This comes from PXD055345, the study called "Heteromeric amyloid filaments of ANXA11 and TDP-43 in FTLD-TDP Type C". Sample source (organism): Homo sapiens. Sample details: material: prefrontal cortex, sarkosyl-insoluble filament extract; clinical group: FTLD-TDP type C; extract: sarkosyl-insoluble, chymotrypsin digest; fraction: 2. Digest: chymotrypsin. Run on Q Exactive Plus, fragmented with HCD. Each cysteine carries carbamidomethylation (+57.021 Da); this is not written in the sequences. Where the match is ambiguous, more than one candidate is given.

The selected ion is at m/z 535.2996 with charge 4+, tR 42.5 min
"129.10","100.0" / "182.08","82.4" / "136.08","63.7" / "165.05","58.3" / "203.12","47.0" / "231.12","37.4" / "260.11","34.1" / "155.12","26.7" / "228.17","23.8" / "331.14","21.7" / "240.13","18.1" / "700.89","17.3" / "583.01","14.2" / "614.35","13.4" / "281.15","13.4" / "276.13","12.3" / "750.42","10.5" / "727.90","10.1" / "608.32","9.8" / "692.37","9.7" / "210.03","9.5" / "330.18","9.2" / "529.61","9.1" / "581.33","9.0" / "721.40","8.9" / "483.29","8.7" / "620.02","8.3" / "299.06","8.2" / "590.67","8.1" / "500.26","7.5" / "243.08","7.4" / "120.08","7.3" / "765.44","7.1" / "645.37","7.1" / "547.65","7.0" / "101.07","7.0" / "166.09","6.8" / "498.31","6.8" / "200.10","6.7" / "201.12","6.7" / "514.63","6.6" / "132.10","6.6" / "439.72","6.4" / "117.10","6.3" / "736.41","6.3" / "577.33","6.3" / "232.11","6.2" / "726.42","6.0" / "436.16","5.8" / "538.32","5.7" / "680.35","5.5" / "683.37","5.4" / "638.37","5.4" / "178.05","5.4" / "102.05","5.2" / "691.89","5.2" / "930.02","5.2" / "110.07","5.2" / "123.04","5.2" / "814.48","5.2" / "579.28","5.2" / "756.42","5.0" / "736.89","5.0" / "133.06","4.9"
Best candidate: VMVKPGSIKPHQKVEAQVY
Certainty: 90%
PTMs: none
Monoisotopic mass: 2137.1718 Da
Cleavages seen: 5 of 18
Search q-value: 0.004
From protein: Elongation factor Tu, mitochondrial (TUFM, P49411)
Protein positions: 342-360
Residues whose order the peaks leave open: V1-M2, K4-A16
What each peak is:
| m/z | ion |
|---|---|
| 182.08 | y1 |
| 136.08 | imm(Y) |
| 203.12 | a2 |
| 231.12 | b2 |
| 281.15 | y2 |
| 330.18 | b3 |
| 483.29 | internal-PGSIK |
| 620.02 | b17+++ |
| 101.07 | imm(Q) |
| 577.33 | b16+++ |
| 102.05 | imm(E) |
| 110.07 | imm(H) |